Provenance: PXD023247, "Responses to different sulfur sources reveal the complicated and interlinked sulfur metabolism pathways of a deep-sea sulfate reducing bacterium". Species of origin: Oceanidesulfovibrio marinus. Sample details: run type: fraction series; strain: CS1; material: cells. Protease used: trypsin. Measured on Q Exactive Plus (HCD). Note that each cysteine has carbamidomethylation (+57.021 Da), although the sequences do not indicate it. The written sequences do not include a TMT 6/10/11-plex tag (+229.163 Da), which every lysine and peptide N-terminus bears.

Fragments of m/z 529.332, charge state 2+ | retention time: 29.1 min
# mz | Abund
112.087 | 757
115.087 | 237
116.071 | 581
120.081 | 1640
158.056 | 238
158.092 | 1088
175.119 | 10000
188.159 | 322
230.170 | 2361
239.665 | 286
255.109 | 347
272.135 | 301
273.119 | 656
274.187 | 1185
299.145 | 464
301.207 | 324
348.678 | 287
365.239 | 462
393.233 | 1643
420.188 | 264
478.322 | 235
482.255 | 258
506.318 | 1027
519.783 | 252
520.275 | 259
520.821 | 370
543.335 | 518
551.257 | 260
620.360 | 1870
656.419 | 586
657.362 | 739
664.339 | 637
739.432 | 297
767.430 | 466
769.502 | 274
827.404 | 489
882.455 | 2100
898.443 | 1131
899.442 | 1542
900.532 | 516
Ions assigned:
175.119  y1
230.170  tag ion
158.092  y1-NH3
112.087  imm(R-NH3)
656.419  b4
543.335  b3
520.821  precursor-NH3++
301.207  b1
272.135  y2-NH3
769.502  b5
Top hit: AIEIINR
Probability correct: 0.98
Competing matches: none close
Modified residues: only the fixed ones | Molecular formula: C44[13C]4H85N12[15N]O13 | Calculated monoisotopic mass: 1056.6494 Da | Matched intensity: 44% | Stretches of unproven order: I2-E3